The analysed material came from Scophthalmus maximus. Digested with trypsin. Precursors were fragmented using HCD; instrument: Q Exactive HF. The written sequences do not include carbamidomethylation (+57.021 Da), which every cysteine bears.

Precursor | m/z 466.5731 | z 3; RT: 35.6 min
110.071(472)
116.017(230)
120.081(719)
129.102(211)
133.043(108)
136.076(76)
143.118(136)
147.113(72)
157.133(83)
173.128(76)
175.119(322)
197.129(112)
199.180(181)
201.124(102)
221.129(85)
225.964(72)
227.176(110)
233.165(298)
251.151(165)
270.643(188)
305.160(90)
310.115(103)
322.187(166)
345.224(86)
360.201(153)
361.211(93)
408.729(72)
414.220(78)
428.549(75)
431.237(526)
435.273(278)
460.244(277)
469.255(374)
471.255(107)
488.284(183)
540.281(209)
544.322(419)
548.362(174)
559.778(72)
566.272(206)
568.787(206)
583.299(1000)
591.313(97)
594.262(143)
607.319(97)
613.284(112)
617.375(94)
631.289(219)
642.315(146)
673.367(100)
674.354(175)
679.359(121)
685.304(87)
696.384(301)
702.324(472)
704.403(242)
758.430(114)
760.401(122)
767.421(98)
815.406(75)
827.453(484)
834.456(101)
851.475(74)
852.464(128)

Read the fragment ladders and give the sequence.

A precursor at m/z 466.5731 with charge 3+ means a neutral mass of 1396.697 Da.

y series, C-terminal residue first, counted from water plus a proton (19.018):
y1 175.119: +156.101 = R
y2 322.187: +147.068 = F
y3 469.255: +147.068 = F
y4 583.299: +114.044 = N
y5 696.384: +113.085 = L/I
y6 767.421: +71.037 = A
Gap between the last y ion and the whole peptide (MH+): 630.28 = a stretch of undetermined residues

b ladder from the N-terminus, baseline proton = 1.007:
b ion 471.255: +470.248 = a stretch of undetermined residues
b ion 631.289: +160.034 = C(+57.02)
b ion 702.324: +71.035 = A
b ion 815.406: +113.082 = L/I

These steps get as far as {470.248}CALNFFR, leaving the gaps open. Mass does not tell L from I, so L stands for either.

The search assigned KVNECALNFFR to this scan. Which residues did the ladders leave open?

- KVNE: calculated 470.249, observed 470.248
Its calculated mass is 1396.692 Da, and the precursor gives 1396.697.

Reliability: 99%
Fragment ions: immonium F 120.081 | immonium C(cam) 133.043 | y1 175.119 | y2-NH3 305.160 | y2 322.187 | y3 469.255 | b4 471.255 | y4-NH3 566.272 | y4 583.299 | b5 631.289 | y5-NH3 679.359 | y5 696.384 | b6 702.324 | y6 767.421 | b7 815.406
Apparently also in the isolation window: HLLALSSELANAR, 3+, precursor 465.60. Ions: b2 251.151 | y3 360.201 | y4 431.237 | b4 435.273 | y5 544.322